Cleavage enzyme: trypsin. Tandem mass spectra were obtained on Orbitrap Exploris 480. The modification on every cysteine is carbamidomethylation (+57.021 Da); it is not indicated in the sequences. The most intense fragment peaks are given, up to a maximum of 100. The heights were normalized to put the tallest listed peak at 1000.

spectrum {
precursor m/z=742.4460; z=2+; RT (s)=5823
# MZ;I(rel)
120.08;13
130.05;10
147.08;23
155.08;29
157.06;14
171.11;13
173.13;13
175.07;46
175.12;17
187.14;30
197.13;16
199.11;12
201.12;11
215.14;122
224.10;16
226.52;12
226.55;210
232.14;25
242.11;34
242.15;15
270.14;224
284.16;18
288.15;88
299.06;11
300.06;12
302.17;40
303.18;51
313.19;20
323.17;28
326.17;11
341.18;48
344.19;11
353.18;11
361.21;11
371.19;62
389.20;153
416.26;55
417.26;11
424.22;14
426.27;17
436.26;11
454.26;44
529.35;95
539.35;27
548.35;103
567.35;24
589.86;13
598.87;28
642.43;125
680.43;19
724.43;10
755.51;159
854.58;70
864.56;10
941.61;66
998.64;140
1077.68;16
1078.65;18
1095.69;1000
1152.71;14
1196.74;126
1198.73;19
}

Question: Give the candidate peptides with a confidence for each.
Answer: SSITPGSVLILLAGR
Confidence: firm, 99%

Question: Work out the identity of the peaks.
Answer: a2 at 147.08, internal PG at 155.08, b2-H2O at 157.06, internal TP-CO at 171.11, internal SI-CO at 173.13, b2 at 175.07, y1 at 175.12, internal IT-CO at 187.14, internal IT-H2O at 197.13, internal TP at 199.11, internal SI at 201.12, internal IT at 215.14, internal PGS-H2O at 224.10, y2 at 232.14, internal PGS at 242.11, internal LAG at 242.15, b3-H2O at 270.14, internal SIT-H2O at 284.16, b3 at 288.15, internal SIT at 302.17, y3 at 303.18, internal PGSV at 341.18, a4 at 361.21, b4-H2O at 371.19, b4 at 389.20, y4 at 416.26, internal PGSVL at 454.26, y5 at 529.35, y11-H2O²⁺ at 539.35, y11²⁺ at 548.35, internal PGSVLI at 567.35, y12-H2O²⁺ at 589.86, y12²⁺ at 598.87, y6 at 642.43, y7 at 755.51, y8 at 854.58, y9 at 941.61, y10 at 998.64, y11-H2O at 1077.68, y11-NH3 at 1078.65, y11 at 1095.69, y12 at 1196.74

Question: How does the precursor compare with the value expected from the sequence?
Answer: From the calculated m/z, 742.4458, an error of +0.3 ppm follows.